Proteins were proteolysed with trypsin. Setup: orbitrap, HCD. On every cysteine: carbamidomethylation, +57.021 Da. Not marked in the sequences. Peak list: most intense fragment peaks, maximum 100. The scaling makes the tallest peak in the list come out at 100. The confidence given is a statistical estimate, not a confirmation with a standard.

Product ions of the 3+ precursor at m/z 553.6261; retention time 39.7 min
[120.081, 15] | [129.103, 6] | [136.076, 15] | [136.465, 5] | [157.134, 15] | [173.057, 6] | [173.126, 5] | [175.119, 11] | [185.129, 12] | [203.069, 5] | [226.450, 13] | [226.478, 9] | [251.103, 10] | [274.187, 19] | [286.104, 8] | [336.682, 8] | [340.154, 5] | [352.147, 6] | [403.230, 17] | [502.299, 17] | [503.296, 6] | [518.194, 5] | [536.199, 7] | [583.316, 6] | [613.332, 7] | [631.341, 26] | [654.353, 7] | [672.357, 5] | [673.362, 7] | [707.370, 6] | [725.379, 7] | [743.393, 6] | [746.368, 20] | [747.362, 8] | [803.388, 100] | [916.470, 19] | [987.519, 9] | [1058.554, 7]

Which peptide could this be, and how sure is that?
LAESTVAALGDEVEVR
P(correct): 99%

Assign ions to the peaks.
m/z 175.119: y1
m/z 274.187: y2
m/z 403.230: y3
m/z 502.299: y4
m/z 631.341: y5
m/z 746.368: y6
m/z 803.388: y7
m/z 916.470: y8
m/z 987.519: y9
m/z 1058.554: y10
m/z 185.129: b2
m/z 672.357: b7
m/z 743.393: b8
m/z 613.332: y5-H2O
m/z 583.316: b6-H2O
m/z 654.353: b7-H2O
m/z 725.379: b8-H2O
m/z 157.134: a2
m/z 173.057: internal-GD

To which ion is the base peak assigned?
m/z 803.388 is assigned as y7, that is, the last 7 residues (GDEVEVR), charge 1+.

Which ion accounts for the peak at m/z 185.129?
The ion b2 gives the peak at m/z 185.129; it corresponds to the first 2 residues (LA), charge 1+.

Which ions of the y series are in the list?
y1, y2, y3, y4, y5, y6, y7, y8, y9 and y10.

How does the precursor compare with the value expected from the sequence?
Expected m/z 553.6247; deviation +2.5 ppm.